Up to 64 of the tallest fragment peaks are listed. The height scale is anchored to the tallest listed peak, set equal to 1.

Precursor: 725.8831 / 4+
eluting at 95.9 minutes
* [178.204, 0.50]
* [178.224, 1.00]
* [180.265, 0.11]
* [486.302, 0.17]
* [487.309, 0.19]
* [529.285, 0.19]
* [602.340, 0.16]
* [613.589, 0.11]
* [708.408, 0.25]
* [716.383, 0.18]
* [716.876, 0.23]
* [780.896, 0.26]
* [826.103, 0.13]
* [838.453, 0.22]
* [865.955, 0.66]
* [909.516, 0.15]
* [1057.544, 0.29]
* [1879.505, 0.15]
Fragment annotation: 602.340 -> y4, 838.453 -> y6 +HV, 909.516 -> y7 +A, 716.383 -> y11(2+), 780.896 -> y12(2+) +E, 865.955 -> y14(2+) +GL, 1057.544 -> b10
Sequence: VDMDKLLGGQIGLEDFIFAHVK(gg)GQR 0.90
PTMs: a diglycine remnant of ubiquitin on K22; Monoisotopic mass: 2899.5014 Da; Bond coverage: 7 of 24; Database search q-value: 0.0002

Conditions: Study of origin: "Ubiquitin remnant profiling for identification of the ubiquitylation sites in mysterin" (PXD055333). The origin of the sample is Homo sapiens. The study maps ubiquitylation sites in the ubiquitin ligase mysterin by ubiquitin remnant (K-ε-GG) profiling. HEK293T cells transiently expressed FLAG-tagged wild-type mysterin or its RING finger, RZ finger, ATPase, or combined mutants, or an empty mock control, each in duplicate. Recorded for this sample: strain: HEK293T; material: cells; genotype: mysterin RING finger and RZ finger mutant (H4014N/H4509A) overexpression; extract: K-ε-GG ubiquitin remnant peptide enrichment. Proteins were cut into peptides with trypsin. Acquisition: HCD on Orbitrap Fusion Lumos.